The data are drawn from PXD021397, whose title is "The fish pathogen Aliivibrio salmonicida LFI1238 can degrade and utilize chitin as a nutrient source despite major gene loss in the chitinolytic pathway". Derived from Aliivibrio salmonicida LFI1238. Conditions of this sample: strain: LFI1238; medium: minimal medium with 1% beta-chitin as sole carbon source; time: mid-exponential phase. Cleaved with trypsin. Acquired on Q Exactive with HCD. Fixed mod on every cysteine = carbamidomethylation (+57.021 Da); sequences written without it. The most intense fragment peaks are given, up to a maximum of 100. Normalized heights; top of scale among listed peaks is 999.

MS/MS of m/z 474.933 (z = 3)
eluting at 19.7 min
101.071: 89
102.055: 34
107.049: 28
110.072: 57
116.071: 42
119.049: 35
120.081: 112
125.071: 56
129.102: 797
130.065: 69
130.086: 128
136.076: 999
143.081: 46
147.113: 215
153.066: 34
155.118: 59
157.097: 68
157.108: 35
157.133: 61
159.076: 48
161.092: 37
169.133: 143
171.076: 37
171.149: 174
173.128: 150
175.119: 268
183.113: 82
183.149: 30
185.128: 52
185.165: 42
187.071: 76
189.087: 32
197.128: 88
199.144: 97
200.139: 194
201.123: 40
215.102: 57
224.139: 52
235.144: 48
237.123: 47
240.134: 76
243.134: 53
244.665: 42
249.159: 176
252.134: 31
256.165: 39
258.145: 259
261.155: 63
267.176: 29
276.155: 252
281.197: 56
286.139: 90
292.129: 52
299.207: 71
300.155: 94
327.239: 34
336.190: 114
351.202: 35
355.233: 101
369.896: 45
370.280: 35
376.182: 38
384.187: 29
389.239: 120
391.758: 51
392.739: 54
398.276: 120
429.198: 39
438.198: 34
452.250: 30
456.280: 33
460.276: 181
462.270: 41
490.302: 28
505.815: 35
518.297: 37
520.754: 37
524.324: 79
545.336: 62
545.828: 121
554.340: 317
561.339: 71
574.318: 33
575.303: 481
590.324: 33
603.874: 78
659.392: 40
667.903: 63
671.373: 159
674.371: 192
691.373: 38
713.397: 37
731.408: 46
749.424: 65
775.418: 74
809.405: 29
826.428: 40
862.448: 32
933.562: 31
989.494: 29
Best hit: AKVVYSTVDAIEK, near certain
Modified residues: none
Formula: C64H107N15O21
Share of listed intensity explained: 50%
Bonds covered: 11 of 12
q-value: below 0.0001
Protein: Alanine dehydrogenase (aladh, B6ENN0)
Taxon: Aliivibrio salmonicida
Fragment assignments: immonium E 102.06, y1-H2O 129.10, y1-NH3 130.09, immonium Y 136.08, y1 147.11, b2-NH3 183.11, b2 200.14, y2-H2O 258.15, y2 276.16, b3-H2O 281.20, internal-VDA 286.14, b3 299.21, internal-DAI 300.16, internal-KVV 327.24, a4 370.28, y3 389.24, b4 398.28, internal-DAIE 429.20, y4 460.28, internal-KVVY 490.30, b5 561.34, b11++ 574.32, y5 575.30, y6 674.37, b7-H2O 731.41, b7 749.42, y7 775.42, y8 862.45